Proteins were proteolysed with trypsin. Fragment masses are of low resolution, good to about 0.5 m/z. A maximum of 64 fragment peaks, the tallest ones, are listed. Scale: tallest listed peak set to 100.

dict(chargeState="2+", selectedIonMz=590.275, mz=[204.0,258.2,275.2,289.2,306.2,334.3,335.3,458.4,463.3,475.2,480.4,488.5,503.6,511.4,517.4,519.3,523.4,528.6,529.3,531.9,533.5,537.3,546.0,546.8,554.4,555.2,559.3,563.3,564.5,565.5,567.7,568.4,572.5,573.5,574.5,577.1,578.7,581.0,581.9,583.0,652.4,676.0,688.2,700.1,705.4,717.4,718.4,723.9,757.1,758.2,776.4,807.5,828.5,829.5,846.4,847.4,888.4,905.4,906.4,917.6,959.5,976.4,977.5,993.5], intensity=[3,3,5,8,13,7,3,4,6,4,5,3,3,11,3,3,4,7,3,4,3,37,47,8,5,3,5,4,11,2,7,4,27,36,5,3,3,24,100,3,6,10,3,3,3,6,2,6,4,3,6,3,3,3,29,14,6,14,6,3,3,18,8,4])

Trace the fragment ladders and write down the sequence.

Precursor: m/z 590.275; charge: 2+; neutral mass: 1178.535 Da.

y series | from C-terminus | start H2O + H+ (19.018):
y2 204.0: +185.0 = a gap consistent with A + N, or G + K/Q
y3 275.2: +71.2 = A
y5 475.2: +200.0 = a gap consistent with A + E, or C + P, or L/I + S, or T + V
y7 717.4: +242.2 = a gap consistent with E + L/I, or K/Q + N
y8 846.4: +129.0 = E
y9 993.5: +147.1 = F
The gap from the last y ion to the whole peptide (MH+) is 186.0, which corresponds to W

b ions in order from the N-terminus, measured from a proton (1.007):
b2 334.3: +333.3 = a gap consistent with F + W, or M(+15.99) + W
b3 463.3: +129.0 = E
b5 705.4: +242.1 = a gap consistent with E + L/I, or K/Q + N
b6 776.4: +71.0 = A
b7 905.4: +129.0 = E
b8 976.4: +71.0 = A
Subtracting water and the last b ion from MH+: 185.1 = a gap consistent with A + N, or G + K/Q

From these steps alone: WFE<242.1>AEA<185.0>.

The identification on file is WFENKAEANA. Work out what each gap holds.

242.1 Da is NK, whose residues add up to 242.138.
185.0 Da is NA, whose residues add up to 185.080.
Peptide mass: 1178.536 Da (calculated).

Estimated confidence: high, 99%
Annotated peaks: 204.0 = y2, 275.2 = y3, 475.2 = y5, 717.4 = y7, 846.4 = y8, 993.5 = y9, 334.3 = b2, 463.3 = b3, 705.4 = b5, 776.4 = b6, 905.4 = b7, 976.4 = b8, 546.0 = b9^2, 828.5 = y8-H2O, 559.3 = b4-H2O, 888.4 = b7-NH3, 959.5 = b8-NH3, 306.2 = a2, 718.4 = y7 isotope, 847.4 = y8 isotope, 906.4 = b7 isotope, 977.5 = b8 isotope